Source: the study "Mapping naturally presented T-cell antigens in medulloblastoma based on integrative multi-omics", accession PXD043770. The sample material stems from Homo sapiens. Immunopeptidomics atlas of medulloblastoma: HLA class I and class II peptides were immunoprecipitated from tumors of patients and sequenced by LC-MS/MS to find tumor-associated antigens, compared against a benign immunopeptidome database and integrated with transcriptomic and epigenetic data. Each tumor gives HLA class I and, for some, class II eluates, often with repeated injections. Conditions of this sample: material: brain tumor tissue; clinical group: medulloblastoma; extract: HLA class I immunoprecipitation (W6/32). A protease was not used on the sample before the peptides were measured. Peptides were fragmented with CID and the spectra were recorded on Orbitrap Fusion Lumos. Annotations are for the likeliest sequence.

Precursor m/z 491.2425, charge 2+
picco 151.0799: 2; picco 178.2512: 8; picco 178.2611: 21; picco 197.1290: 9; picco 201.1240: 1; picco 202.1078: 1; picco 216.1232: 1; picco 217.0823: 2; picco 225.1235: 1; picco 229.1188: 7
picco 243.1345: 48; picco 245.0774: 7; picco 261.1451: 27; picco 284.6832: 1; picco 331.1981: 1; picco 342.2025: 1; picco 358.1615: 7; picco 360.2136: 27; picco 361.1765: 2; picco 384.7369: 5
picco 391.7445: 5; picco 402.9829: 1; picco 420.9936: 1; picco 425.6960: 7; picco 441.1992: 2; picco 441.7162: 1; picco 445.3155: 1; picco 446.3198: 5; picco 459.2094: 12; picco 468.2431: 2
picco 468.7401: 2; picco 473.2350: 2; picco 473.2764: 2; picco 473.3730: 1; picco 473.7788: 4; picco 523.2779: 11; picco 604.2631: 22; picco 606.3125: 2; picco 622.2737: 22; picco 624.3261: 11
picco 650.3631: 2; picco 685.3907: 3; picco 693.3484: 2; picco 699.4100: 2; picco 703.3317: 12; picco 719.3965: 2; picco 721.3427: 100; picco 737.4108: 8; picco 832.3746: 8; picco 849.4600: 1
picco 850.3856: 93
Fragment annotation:
m/z 261.1451: y2
m/z 360.2136: y3
m/z 523.2779: y4
m/z 624.3261: y5
m/z 737.4108: y6
m/z 245.0774: b2
m/z 358.1615: b3
m/z 459.2094: b4
m/z 622.2737: b5
m/z 721.3427: b6
m/z 850.3856: b7
m/z 243.1345: y2-H2O
m/z 342.2025: y3-H2O
m/z 606.3125: y5-H2O
m/z 719.3965: y6-H2O
m/z 441.1992: b4-H2O
m/z 604.2631: b5-H2O
m/z 703.3317: b6-H2O
m/z 832.3746: b7-H2O
m/z 217.0823: a2
m/z 693.3484: a6
m/z 201.1240: int. VE-CO
m/z 229.1188: int. VE
Candidate: DEITYVEL (99%)
Mods: none; Explained intensity: 82%; Cleavages seen: 6 of 7; From protein: Heterogeneous nuclear ribonucleoprotein U (HNRNPU, Q00839); Position in protein: 650-657; Protein's organism: Homo sapiens